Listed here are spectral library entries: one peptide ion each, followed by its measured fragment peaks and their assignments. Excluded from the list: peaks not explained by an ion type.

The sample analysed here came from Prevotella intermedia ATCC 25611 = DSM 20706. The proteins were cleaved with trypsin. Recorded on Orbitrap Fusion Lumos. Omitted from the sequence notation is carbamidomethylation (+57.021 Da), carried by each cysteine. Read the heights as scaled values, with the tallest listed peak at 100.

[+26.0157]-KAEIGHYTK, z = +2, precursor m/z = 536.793
84.081	48	imm(K-17)
86.097	13	imm(L/I)
110.072	30	imm(H)
127.124	19	a1
129.103	100	y1-18
130.087	17	y1-17
136.076	32	imm(Y)
147.114	31	y1
155.119	31	b1
248.162	45	y2
323.174	23	b6-17^2+
331.687	27	b6^2+
411.227	21	y3
413.220	15	b7^2+
455.232	15	b8-17^2+
463.744	17	b8^2+
527.797	29	prec-18^2+
528.286	85	prec-17^2+
605.309	12	y5
645.342	12	b6-17
662.368	27	b6
718.401	13	y6
808.402	22	b7-17
825.433	14	b7
847.437	18	y7
918.476	25	y8
926.487	12	b8
Assignment confidence: 0.90

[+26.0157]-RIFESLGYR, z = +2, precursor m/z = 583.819
86.096	79	imm(L/I)
112.087	15	imm(R-17)
120.080	53	imm(F)
136.075	85	imm(Y)
158.092	29	y1-17
175.119	100	y1
183.124	19	b1
490.278	85	y4-18
575.306	20	prec-17^2+
575.809	23	prec-17^2+ 13C
595.320	15	y5
724.365	15	y6
871.435	30	y7
984.515	23	y8
Assignment confidence: 0.85